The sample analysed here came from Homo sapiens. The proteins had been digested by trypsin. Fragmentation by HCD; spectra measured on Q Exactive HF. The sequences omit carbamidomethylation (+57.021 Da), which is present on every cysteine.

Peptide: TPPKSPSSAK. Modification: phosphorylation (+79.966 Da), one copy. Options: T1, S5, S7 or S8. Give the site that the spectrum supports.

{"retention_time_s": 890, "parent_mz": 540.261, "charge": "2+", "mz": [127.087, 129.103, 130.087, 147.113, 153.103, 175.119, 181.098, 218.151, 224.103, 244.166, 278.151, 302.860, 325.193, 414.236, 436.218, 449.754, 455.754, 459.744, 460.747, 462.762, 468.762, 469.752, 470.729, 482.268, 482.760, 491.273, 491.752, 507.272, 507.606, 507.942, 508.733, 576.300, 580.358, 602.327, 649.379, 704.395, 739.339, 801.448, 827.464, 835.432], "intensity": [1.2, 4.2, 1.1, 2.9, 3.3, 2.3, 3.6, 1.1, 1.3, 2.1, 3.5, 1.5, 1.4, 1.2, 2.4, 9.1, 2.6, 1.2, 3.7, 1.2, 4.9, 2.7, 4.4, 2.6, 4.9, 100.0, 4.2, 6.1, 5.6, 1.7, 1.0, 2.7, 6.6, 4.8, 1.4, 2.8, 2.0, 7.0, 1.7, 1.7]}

Site = T1; peptide = T[Phospho]PPKSPSSAK. The modification must be on T1, not on S5, to fit y9^2+ at 449.754, y7 at 704.395 and y8 at 801.448. For y9^2+ at 449.754, y7 at 704.395 and y8 at 801.448, T1 gives a match and placement on S7 gives none. A modification at T1 accounts for y9^2+ at 449.754, y7 at 704.395 and y8 at 801.448, whereas one at S8 does not.

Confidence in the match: 0.99
Peak annotations: 491.273 -> p-H3PO4^2+, 449.754 -> y9^2+, 801.448 -> y8, 129.103 -> y1-H2O, 181.098 -> b2-H3PO4, 278.151 -> b3-H3PO4, 147.113 -> y1, 704.395 -> y7, 576.300 -> y6, 835.432 -> b9-H3PO4, 218.151 -> y2, 130.087 -> y1-NH3